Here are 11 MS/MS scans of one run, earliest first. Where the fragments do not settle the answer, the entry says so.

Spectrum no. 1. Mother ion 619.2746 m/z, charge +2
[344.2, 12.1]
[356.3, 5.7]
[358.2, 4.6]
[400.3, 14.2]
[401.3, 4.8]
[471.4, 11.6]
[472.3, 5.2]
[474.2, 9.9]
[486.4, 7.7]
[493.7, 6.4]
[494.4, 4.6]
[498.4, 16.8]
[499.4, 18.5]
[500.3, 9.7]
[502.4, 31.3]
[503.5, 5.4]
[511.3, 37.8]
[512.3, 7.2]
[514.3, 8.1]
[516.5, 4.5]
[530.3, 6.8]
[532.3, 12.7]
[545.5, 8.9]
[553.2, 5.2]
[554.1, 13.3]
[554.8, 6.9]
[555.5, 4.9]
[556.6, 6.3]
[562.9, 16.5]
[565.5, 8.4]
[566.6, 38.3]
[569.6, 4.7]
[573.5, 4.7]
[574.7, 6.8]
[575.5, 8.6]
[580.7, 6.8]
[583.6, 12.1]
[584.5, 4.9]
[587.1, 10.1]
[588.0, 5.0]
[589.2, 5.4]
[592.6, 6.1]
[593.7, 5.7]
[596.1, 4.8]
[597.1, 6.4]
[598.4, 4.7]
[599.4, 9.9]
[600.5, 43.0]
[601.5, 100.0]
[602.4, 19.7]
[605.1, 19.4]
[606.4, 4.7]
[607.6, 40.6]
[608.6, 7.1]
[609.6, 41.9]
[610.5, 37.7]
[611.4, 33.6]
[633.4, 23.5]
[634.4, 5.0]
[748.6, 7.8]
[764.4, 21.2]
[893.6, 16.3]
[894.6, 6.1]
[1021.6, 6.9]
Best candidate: SEQQ[+0.9840]MTNEAAK
Conf.: probable
Alternative assignments: SEQ[+0.9840]QMTNEAAK, outside chance
Modifications: deamidation on Q4 | Precursor error: +4.4 ppm
Marked peaks (top candidate): y5 at 532.3, y6 at 633.4, y7 at 764.4, y8 at 893.6, y9 at 1021.6, y9^2+ at 511.3, b4 at 474.2, b5 at 605.1, y4-H2O at 400.3, y5-H2O at 514.3, y6 isotope at 634.4, y8 isotope at 894.6

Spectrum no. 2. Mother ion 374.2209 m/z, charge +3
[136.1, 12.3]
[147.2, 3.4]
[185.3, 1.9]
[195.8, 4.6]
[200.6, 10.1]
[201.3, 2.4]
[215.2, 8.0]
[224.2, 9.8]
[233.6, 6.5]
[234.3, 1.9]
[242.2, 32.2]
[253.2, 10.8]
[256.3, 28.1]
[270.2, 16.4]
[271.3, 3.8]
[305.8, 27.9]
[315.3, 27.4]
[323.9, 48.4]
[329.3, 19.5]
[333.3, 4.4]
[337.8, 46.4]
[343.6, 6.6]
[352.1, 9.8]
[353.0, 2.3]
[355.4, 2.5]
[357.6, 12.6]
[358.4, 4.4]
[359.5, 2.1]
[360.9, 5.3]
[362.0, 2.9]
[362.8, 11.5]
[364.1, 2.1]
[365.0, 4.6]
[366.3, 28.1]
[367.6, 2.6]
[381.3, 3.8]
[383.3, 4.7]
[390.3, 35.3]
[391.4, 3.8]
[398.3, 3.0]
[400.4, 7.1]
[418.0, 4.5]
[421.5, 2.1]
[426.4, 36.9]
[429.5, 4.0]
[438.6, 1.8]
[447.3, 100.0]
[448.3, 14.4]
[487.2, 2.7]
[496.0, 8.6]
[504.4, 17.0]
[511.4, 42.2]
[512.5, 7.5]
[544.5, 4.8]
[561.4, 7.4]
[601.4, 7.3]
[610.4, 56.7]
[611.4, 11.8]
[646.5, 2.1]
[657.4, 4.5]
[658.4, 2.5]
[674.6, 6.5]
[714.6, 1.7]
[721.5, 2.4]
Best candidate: LRIQYGGSVK
Conf.: secure
Alternative assignments: none in contention
Modifications: none | Precursor error: +0.7 ppm
Marked peaks: y1 at 147.2, y3 at 333.3, y4 at 390.3, y5 at 447.3, y5^2+ at 224.2, y6 at 610.4, y6^2+ at 305.8, y8^2+ at 426.4, y9^2+ at 504.4, b2 at 270.2, b3 at 383.3, b4 at 511.4, b4^2+ at 256.3, b5 at 674.6, b5^2+ at 337.8, y3-H2O at 315.3, b2-NH3 at 253.2, a2 at 242.2, a3 at 355.4, b6^2+ or b3-NH3 at 366.3, Y immonium at 136.1, y4 isotope at 391.4, y5 isotope at 448.3, b4 isotope at 512.5, y6 isotope at 611.4

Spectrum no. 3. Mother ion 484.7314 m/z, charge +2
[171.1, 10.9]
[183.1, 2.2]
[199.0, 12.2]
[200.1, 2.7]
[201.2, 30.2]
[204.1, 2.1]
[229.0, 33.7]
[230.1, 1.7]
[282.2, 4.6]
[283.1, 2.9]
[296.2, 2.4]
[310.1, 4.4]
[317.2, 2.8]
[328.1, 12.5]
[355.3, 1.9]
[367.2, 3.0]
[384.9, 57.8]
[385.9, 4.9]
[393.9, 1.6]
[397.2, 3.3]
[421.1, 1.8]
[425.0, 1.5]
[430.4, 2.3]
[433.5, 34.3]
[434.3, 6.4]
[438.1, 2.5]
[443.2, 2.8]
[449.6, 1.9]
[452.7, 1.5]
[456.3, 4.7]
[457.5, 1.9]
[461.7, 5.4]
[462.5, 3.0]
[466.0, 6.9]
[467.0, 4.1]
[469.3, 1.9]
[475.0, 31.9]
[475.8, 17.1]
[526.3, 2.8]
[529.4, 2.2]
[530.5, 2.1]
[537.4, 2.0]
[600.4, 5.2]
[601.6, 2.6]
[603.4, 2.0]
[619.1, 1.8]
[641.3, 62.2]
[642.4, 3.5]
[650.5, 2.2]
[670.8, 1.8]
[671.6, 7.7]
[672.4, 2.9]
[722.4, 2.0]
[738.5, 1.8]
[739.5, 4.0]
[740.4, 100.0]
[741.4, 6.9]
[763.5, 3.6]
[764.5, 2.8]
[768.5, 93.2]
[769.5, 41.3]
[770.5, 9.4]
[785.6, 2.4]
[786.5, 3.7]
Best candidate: DLVDESYK
Conf.: secure
Alternative assignments: none in contention
Modifications: none | Precursor error: -1.6 ppm
Marked peaks: y3 at 397.2, y4 at 526.3, y5 at 641.3, y6 at 740.4, b2 at 229.0, b3 at 328.1, b4 at 443.2, a2 at 201.2, y5 isotope at 642.4, y6 isotope at 741.4

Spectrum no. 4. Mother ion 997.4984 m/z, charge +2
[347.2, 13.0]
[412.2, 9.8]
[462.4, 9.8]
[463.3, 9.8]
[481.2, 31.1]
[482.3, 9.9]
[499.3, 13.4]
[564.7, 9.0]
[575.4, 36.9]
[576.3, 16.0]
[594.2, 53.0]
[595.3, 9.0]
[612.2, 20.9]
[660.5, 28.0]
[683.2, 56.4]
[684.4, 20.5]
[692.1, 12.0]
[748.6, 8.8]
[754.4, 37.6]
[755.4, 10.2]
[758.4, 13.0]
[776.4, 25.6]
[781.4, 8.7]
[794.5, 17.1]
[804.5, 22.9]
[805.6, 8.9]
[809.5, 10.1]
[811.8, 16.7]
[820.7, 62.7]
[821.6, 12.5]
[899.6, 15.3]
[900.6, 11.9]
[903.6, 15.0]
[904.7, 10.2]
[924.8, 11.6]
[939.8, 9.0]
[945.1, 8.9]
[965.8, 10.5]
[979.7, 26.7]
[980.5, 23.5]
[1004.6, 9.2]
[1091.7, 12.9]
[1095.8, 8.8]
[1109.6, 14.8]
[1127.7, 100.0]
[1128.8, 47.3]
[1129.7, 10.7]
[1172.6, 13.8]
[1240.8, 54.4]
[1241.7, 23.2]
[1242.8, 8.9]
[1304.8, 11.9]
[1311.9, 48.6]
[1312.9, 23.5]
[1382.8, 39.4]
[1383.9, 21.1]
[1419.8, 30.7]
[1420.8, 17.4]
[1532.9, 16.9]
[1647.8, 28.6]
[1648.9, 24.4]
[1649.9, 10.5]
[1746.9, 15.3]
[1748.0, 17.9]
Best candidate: EHPRALQASVEIAEQC[+57.0215]R
Conf.: outside chance
Alternative assignments: DTEVHIVWN[+0.9840]PPWTRDK, outside chance; DTEVHIVWNPPWTRDK via the M+1 peak, outside chance
Marked peaks (top candidate): y6 at 776.4, y8 at 1004.6, y9 at 1091.7, b8 at 903.6, y6-H2O at 758.4, a7 at 804.5, b8 isotope at 904.7

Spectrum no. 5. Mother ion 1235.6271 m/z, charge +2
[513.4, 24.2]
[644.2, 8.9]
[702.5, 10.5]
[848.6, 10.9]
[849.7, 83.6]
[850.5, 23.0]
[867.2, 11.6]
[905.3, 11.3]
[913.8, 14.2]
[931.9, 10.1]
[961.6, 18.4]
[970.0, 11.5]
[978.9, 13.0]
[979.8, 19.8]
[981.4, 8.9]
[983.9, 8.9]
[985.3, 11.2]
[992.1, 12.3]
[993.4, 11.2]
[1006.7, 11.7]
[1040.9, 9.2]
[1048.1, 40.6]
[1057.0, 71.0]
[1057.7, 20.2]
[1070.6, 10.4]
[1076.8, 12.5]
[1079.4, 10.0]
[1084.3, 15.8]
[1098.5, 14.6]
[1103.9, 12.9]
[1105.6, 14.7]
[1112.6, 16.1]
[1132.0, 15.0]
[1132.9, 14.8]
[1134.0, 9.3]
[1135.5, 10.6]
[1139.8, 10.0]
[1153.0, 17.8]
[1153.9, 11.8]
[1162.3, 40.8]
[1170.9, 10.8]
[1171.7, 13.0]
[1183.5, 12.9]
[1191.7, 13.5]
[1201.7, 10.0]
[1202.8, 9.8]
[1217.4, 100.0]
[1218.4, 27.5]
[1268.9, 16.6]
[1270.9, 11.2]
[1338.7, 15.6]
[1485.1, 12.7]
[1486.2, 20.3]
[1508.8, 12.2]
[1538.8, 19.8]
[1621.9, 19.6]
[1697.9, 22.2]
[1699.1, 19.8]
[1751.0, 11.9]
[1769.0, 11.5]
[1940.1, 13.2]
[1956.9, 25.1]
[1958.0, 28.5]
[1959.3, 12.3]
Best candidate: ELDEAVDGRSEHGLLFGMPIGVK via the M+1 peak
Conf.: secure
Alternative assignments: none in contention
Modifications: none
Marked peaks: y5 at 513.4, y6 at 644.2, y8 at 848.6, y9 at 961.6, y11 at 1132.0, y12 at 1268.9, y14 at 1485.1, y16 at 1697.9, y16^2+ at 849.7, y19^2+ at 992.1, y20^2+ at 1057.0, y22^2+ at 1170.9, b9 at 985.3, b11 at 1201.7, b12 at 1338.7, b14 at 1508.8, b15 at 1621.9, b16 at 1769.0, b18 at 1956.9, b20^2+ at 1084.3, b22^2+ at 1162.3, y10-NH3 at 1057.7, b11-H2O at 1183.5, b16-H2O at 1751.0, b18-NH3 at 1940.1, y16 isotope at 1699.1, b18 isotope at 1958.0

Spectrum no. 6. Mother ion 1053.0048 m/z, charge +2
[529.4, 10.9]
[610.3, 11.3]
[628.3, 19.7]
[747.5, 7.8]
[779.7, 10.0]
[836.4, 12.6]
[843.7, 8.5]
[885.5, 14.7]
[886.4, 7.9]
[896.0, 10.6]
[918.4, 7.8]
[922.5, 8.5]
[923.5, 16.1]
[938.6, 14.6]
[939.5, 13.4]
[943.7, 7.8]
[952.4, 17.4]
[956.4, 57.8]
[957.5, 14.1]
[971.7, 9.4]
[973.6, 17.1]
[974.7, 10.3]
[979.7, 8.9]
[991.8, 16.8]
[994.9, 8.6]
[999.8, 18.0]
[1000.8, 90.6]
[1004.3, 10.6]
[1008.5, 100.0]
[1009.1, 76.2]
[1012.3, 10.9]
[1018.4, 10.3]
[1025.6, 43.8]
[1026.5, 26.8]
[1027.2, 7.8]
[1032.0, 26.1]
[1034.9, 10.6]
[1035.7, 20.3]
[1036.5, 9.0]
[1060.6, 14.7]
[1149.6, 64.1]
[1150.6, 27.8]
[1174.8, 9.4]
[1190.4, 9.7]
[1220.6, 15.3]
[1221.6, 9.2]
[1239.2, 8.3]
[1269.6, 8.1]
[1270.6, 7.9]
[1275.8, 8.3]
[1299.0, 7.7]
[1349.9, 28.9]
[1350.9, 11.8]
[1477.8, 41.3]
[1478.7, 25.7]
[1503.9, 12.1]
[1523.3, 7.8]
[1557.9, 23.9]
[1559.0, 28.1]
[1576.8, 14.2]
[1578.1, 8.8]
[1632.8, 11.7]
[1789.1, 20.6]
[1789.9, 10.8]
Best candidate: GQELTVQEASPESFEGVNIA
Conf.: probable
Alternative assignments: none in contention
Modifications: none | Precursor error: -0.5 ppm
Marked peaks: y8 at 836.4, y11 at 1149.6, y12 at 1220.6, y13 at 1349.9, y14 at 1477.8, y15 at 1576.8, b5 at 529.4, b6 at 628.3, b8 at 885.5, b9 at 956.4, b12 at 1269.6, b14 at 1503.9, b15 at 1632.8, b17 at 1789.1, b6-H2O at 610.3, b9-H2O at 938.6, b10-H2O at 1025.6, b8 isotope at 886.4, b9 isotope at 957.5, b10-H2O isotope at 1026.5, y11 isotope at 1150.6, y12 isotope at 1221.6, b12 isotope at 1270.6, y13 isotope at 1350.9, y14 isotope at 1478.7, b17 isotope at 1789.9

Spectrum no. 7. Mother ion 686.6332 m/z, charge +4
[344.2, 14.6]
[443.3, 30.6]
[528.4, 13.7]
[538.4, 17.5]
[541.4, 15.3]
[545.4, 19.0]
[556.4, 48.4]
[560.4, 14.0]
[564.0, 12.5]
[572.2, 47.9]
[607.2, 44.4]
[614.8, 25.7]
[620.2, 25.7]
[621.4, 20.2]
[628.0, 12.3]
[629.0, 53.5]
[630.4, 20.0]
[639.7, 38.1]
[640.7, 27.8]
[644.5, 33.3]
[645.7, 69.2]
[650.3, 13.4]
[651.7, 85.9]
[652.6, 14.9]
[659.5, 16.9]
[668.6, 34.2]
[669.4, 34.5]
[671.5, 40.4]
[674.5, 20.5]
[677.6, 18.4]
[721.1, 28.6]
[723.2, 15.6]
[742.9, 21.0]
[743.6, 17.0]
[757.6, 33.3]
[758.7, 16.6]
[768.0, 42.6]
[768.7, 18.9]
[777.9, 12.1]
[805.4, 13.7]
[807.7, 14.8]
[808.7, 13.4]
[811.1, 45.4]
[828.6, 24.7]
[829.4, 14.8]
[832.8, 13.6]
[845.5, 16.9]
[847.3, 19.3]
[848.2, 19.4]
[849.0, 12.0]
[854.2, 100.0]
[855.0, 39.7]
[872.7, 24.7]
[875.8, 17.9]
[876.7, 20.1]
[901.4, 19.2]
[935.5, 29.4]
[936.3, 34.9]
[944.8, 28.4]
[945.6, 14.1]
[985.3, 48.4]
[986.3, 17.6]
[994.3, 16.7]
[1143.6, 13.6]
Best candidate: ALEEPIRQ[+0.9840]IAHNAGLEGSVIVERLK
Conf.: favoured
Alternative assignments: ALEEPIRQIAHN[+0.9840]AGLEGSVIVERLK, outside chance; ALEEPIR[+0.9840]QIAHNAGLEGSVIVERLK, outside chance
Marked peaks (top candidate): y4 at 545.4, y5 at 644.5, y6 at 757.6, y16^2+ at 847.3, y21^3+ at 768.0, y22^3+ at 811.1, y23^3+ at 854.2, b4 at 443.3, b13^2+ at 723.2, b16^2+ at 872.7, b17^2+ at 901.4, b18^2+ at 944.8, b19^2+ at 994.3, y4-NH3 at 528.4, b11^2+ or b18^3+ at 630.4, y6 isotope at 758.7

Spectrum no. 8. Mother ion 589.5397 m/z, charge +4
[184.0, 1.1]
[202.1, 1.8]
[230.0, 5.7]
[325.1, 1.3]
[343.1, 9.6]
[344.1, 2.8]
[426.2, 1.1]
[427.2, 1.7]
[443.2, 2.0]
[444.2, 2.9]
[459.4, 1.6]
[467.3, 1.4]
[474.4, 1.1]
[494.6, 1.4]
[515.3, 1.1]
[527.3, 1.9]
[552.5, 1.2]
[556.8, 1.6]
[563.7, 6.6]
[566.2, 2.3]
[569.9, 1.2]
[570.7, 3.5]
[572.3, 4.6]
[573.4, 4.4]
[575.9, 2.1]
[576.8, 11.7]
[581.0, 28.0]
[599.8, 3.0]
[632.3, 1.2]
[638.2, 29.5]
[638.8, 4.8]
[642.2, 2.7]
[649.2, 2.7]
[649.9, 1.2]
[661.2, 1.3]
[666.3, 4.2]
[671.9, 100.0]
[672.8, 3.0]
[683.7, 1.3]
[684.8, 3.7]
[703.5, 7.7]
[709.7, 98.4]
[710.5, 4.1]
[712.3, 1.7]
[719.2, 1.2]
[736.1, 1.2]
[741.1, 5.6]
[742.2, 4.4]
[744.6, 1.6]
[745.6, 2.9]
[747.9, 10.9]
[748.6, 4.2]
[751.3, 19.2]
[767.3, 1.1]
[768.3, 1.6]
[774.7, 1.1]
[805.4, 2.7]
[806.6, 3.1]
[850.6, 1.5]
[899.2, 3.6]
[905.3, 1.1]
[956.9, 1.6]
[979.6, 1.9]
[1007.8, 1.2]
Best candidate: NDLTDANMLAHLLQYDSVHGK
Conf.: secure
Alternative assignments: none in contention
Modifications: none | Precursor error: -1.2 ppm
Marked peaks: y6 at 642.2, y7 at 805.4, y11^2+ at 649.2, y13^2+ at 741.1, y14^2+ at 806.6, y16^2+ at 899.2, y16^3+ at 599.8, y17^3+ at 638.2, y18^3+ at 671.9, y19^3+ at 709.7, y20^3+ at 747.9, b2 at 230.0, b3 at 343.1, b4 at 444.2

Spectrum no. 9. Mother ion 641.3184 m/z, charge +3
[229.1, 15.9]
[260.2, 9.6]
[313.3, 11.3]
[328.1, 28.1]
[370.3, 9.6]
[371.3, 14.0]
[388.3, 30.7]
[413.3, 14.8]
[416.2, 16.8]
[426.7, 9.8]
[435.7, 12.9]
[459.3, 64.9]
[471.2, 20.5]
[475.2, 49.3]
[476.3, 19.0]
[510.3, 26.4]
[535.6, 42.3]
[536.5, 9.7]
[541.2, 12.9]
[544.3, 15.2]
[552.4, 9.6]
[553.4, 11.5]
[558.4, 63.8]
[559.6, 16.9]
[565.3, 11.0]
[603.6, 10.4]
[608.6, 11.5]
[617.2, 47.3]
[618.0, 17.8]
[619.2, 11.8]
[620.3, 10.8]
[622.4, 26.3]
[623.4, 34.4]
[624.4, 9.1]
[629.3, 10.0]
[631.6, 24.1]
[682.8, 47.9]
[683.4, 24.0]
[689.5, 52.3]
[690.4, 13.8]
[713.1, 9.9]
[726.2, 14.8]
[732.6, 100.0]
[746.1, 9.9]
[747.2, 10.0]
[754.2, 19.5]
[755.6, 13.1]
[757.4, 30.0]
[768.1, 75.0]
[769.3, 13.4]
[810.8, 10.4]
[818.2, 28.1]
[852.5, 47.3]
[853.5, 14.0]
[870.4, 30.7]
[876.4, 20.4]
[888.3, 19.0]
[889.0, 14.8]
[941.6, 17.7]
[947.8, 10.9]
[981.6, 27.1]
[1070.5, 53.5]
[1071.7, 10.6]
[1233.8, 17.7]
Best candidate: VM[+57.0215]QPEDLAEYMVAQLK
Conf.: favoured
Alternative assignments: none in contention
Marked peaks: y2 at 260.2, y3 at 388.3, y4 at 459.3, y5 at 558.4, y6 at 689.5, y7 at 852.5, y8 at 981.6, y13^2+ at 754.2, y14^2+ at 818.2, b3 at 416.2, b6 at 757.4, b7 at 870.4, b8^2+ at 471.2, b9 at 1070.5, b9^2+ at 535.6, b10^2+ at 617.2, b11^2+ at 682.8, b12^2+ at 732.6, b13^2+ at 768.1, y3-H2O at 370.3, y3-NH3 at 371.3, y5 isotope at 559.6, y6 isotope at 690.4, y7 isotope at 853.5, b9 isotope at 1071.7

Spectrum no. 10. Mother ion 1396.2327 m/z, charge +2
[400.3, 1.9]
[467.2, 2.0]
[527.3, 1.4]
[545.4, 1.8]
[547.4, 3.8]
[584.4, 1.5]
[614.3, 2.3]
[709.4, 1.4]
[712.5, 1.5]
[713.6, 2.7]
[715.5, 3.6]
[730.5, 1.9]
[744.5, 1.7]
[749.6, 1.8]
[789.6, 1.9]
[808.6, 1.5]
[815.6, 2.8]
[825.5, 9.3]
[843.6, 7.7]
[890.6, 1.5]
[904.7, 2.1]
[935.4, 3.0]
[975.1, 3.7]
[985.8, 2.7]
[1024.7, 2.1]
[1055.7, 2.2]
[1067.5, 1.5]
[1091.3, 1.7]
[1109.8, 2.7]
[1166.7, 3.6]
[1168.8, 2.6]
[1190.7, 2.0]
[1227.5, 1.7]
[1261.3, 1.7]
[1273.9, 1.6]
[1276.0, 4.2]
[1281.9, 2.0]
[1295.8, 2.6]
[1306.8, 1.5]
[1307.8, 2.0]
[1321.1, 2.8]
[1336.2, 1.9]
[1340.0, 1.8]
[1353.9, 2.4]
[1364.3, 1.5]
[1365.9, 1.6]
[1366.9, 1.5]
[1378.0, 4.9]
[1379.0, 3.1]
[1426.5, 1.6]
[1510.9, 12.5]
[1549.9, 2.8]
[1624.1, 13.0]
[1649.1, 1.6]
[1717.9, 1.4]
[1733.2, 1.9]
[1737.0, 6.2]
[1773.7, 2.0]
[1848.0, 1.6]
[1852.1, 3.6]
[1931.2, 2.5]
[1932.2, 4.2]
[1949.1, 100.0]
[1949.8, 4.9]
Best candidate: unassigned

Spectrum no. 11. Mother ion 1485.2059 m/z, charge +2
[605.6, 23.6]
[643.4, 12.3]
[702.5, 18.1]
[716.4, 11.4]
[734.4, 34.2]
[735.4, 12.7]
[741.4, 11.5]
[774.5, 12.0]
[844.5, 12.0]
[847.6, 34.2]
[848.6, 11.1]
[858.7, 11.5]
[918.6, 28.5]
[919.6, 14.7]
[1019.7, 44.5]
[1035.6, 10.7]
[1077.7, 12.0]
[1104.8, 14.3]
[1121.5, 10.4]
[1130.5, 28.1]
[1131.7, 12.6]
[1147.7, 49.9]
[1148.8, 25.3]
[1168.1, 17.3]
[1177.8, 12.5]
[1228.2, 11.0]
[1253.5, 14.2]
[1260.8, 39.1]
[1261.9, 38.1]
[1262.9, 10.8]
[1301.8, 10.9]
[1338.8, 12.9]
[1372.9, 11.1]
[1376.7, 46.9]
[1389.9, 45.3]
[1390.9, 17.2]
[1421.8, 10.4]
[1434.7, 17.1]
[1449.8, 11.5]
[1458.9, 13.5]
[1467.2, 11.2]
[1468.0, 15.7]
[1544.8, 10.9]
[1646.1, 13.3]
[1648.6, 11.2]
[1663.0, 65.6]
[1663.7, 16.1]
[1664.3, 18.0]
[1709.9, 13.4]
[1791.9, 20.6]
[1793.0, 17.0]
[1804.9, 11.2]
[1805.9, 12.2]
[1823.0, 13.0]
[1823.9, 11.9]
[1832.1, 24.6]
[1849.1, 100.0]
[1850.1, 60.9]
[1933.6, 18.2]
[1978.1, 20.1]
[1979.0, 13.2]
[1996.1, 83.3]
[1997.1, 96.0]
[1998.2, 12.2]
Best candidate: AFIN[+0.9840]GNTGVVFGEWSEIQTAIEENQSK
Conf.: favoured
Alternative assignments: AFINGN[+0.9840]TGVVFGEWSEIQTAIEENQSK, outside chance
Marked peaks (top candidate): y5 at 605.6, y6 at 734.4, y7 at 847.6, y8 at 918.6, y9 at 1019.7, y10 at 1147.7, y11 at 1260.8, y12 at 1389.9, y14 at 1663.0, y15 at 1791.9, y16 at 1849.1, y17 at 1996.1, b16 at 1709.9, b17 at 1823.0, y6-H2O at 716.4, y12-NH3 at 1372.9, y13-H2O at 1458.9, b7-NH3 at 702.5, b9-NH3 at 858.7, b11-NH3 at 1104.8, y6 isotope at 735.4, y7 isotope at 848.6, y8 isotope at 919.6, y10 isotope at 1148.8, y11 isotope at 1261.9, y12 isotope at 1390.9, y15 isotope at 1793.0, b17 isotope at 1823.9, y16 isotope at 1850.1, y17 isotope at 1997.1

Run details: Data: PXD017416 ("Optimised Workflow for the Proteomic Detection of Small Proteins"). The sample was prepared from Bacillus subtilis subsp. subtilis str. 168. Conditions of this sample: strain: 168 trp+; material: cells (intracellular proteins); extract: Lys-C digest; method: LTQ Orbitrap Elite, CID. Fragmentation was carried out by CID. Low-resolution MS/MS; allow 0.5 m/z on fragment masses.